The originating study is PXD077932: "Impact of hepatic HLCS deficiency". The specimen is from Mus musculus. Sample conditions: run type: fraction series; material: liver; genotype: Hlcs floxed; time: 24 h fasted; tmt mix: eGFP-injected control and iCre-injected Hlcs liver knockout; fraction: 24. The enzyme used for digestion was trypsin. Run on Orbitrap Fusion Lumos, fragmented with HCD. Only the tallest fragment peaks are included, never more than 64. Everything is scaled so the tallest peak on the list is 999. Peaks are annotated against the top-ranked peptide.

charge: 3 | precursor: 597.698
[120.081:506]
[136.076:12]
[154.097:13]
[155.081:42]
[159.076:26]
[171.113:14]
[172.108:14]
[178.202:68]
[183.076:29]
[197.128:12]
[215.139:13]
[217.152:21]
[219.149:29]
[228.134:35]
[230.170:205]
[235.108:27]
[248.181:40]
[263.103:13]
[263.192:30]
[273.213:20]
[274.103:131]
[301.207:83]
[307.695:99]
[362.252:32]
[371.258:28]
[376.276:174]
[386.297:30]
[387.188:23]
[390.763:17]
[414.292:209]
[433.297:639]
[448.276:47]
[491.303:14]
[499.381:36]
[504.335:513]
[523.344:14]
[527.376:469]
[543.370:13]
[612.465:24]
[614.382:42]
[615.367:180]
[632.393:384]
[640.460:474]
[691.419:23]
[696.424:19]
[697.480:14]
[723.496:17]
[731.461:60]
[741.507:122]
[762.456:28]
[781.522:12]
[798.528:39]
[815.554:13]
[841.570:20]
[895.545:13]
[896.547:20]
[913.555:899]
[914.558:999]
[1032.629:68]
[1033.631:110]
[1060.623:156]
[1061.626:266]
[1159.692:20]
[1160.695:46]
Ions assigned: 376.276 (y1 +K(+229.16)), 433.297 (y2 +G), 217.152 (y2++), 504.335 (y3 +A), 632.393 (y4 +Q), 731.461 (y5 +V), 301.207 (b1 +(+229.16)-A), 414.292 (b2 +L), 527.376 (b3 +L), 640.460 (b4 +L), 741.507 (b5 +T), 798.528 (b6 +G), 913.555 (b7 +D), 1060.623 (b8 +F), 1159.692 (b9 +V), 614.382 (y4-H2O), 615.367 (y4-NH3), 723.496 (b5-H2O), 895.545 (b7-H2O), 273.213 (a1), 386.297 (a2), 499.381 (a3), 612.465 (a4), 1032.629 (a8), 159.076 (int(TG)), 197.128 (int(LT-H2O)), 215.139 (int(LT)), 228.134 (int(VQ)), 235.108 (int(DF-CO)), 263.103 (int(DF)), 274.103 (int(TGD)), 387.188 (int(LTGD)), 120.081 (imm(F)), 230.170 (tag ion), 914.558 (b7 isotope)
What it could be:
1. (+229.16)-ALLLTGDFVQAGK(+229.16) (high, 99%)
Modified residues: a TMT 6/10/11-plex tag on the N-terminus and a TMT 6/10/11-plex tag on K13 | Calculated mass: 1790.0708 Da | Share of listed intensity explained: 86% | Bonds covered: 12 of 12 | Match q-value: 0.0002 | Taxon: Mus musculus | Measured neutral mass: 1790.072 Da | Order not shown by the fragments: none